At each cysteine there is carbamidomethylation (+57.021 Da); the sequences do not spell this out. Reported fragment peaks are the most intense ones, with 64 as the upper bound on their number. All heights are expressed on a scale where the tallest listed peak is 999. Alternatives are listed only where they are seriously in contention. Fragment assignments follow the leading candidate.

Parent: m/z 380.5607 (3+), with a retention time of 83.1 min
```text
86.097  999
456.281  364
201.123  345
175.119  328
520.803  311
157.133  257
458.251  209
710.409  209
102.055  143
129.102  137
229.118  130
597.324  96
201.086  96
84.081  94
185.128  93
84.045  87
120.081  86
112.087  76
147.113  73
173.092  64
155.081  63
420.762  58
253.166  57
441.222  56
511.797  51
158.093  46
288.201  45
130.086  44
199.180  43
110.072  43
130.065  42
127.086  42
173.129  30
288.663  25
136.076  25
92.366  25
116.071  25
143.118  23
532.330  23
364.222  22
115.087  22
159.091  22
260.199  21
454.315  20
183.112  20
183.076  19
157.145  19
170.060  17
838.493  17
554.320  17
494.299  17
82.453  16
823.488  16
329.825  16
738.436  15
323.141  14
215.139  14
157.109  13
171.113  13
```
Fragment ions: 175.119 [y1]; 458.251 [y3]; 364.222 [y5++]; 420.762 [y6++]; 456.281 [y7++]; 520.803 [y8++]; 229.118 [b2]; 157.109 [y1-H2O]; 158.093 [y1-NH3]; 441.222 [y3-NH3]; 597.324 [y4-NH3]; 710.409 [y5-NH3]; 823.488 [y6-NH3]; 511.797 [y8-H2O++]; 201.123 [a2]; 157.133 [AI-CO internal]; 173.092 [EA-CO internal]; 183.076 [EA-H2O internal]; 185.128 [AI internal]; 201.086 [EA internal]; 454.315 [AILR internal]; 84.045 [imm(E-H2O)]; 86.097 [imm(L/I)]; 102.055 [imm(E)]; 112.087 [imm(R-NH3)]; 159.091 [imm(W)]
Sequence: VEAILRPWR, probability 99%
Modifications: none | Molecular formula: C53H86N16O12 | Precursor error: -0.7 ppm | Measured neutral mass: 1138.660 Da | Order not fixed by the main ion series: L5-R6, P7-W8

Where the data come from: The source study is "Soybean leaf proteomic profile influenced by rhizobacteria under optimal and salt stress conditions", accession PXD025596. Sampled organism(s): Glycine max. Conditions of this sample: material: leaf; setting: growth chamber, vermiculite; time: 28 days after planting. Protease used: trypsin. Run on Q Exactive HF.